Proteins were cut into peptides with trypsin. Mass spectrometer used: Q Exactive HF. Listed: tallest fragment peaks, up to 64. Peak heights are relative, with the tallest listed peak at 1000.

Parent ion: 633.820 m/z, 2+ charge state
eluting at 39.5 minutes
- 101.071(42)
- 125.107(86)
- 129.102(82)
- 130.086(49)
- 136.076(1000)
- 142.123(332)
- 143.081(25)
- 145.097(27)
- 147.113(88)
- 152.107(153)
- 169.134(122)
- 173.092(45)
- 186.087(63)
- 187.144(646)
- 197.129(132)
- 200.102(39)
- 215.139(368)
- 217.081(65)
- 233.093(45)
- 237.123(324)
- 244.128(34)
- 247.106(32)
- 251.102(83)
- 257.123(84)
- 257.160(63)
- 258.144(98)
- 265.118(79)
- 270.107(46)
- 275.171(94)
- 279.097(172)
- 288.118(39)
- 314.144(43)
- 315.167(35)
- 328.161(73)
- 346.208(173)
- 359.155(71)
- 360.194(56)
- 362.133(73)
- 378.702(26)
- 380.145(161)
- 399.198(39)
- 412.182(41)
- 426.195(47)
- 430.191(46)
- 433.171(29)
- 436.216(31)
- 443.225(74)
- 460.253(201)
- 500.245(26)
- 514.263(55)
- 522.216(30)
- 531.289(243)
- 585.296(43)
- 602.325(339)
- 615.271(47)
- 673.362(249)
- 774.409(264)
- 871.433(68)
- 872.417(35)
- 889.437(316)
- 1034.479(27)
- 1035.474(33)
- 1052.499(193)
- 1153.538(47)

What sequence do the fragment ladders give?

Since the precursor at m/z 633.820 has charge 2+, its neutral mass is 1265.625 Da.

In the y series, reading runs from the C-terminus and begins at water plus a proton (19.018):
y1 147.113: +128.095 = K
y2 275.171: +128.058 = Q
y3 346.208: +71.037 = A
y4 460.253: +114.045 = N
y5 531.289: +71.036 = A
y6 602.325: +71.036 = A
y7 673.362: +71.037 = A
y8 774.409: +101.047 = T
y9 889.437: +115.028 = D
y10 1052.499: +163.062 = Y
y11 1153.538: +101.039 = T
From the final y ion to the whole peptide (MH+): 113.09 = L/I

Result: LTYDTAAANAQK, 1265.625 Da (calculated). The ladders do not distinguish L from I.

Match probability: 0.99
Ion assignments: y1 at 147.11 | y2 at 275.17 | y3 at 346.21 | y4 at 460.25 | y5 at 531.29 | y6 at 602.33 | y7 at 673.36 | y8 at 774.41 | y9 at 889.44 | y10 at 1052.50 | y11 at 1153.54 | b2 at 215.14 | y1-H2O at 129.10 | y1-NH3 at 130.09 | y2-H2O at 257.16 | y2-NH3 at 258.14 | y4-NH3 at 443.23 | y5-NH3 at 514.26 | y6-NH3 at 585.30 | y8-H2O^2+ at 378.70 | y9-H2O at 871.43 | y9-NH3 at 872.42 | y9-H2O^2+ at 436.22 | y10-NH3 at 1035.47 | b2-H2O at 197.13 | b3-H2O at 360.19 | a2 at 187.14 | int AA at 143.08 | int TA-CO at 145.10 | int TA at 173.09 | int AN at 186.09 | int AQ at 200.10 | int DT at 217.08 | int TY-CO at 237.12 | int TAA at 244.13 | int TY-H2O at 247.11 | int YD-CO at 251.10 | int AAN at 257.12 | int TY at 265.12 | int DTA-H2O at 270.11 | int YD at 279.10 | int DTA at 288.12 | int NAQ at 314.14 | int TAAA at 315.17 | int AAAN at 328.16 | int DTAA at 359.16 | int TYD-H2O at 362.13 | int TYD at 380.15 | Imm-Q at 101.07 | Imm-Y at 136.08